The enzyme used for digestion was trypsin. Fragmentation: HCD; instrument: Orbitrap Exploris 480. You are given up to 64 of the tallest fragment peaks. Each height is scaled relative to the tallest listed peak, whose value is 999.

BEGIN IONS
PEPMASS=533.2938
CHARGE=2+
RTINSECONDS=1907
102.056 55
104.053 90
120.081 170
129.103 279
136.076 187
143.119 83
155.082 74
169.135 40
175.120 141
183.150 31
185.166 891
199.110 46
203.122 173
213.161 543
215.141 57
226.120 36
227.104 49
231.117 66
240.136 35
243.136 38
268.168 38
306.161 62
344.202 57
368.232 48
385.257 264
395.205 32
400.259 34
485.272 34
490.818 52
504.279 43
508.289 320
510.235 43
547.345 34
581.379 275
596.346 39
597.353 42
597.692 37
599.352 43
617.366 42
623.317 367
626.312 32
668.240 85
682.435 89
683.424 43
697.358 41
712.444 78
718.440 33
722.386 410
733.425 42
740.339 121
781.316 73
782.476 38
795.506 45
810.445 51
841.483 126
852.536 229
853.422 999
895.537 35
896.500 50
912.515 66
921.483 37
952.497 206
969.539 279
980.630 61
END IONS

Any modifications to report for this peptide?
No, nothing to report.

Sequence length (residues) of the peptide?
Length: 9 residues.

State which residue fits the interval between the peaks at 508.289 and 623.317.
The match is aspartate (D): gap 115.028, residue mass 115.027.

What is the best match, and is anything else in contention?
- IVMVDGYRI - 0.99

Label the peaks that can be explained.
104.053 M immonium, 136.076 Y immonium, 185.166 a2, 203.122 VM-CO internal, 213.161 b2, 231.117 VM internal, 344.202 b3, 508.289 y4, 623.317 y5, 722.386 y6, 853.422 y7, 952.497 y8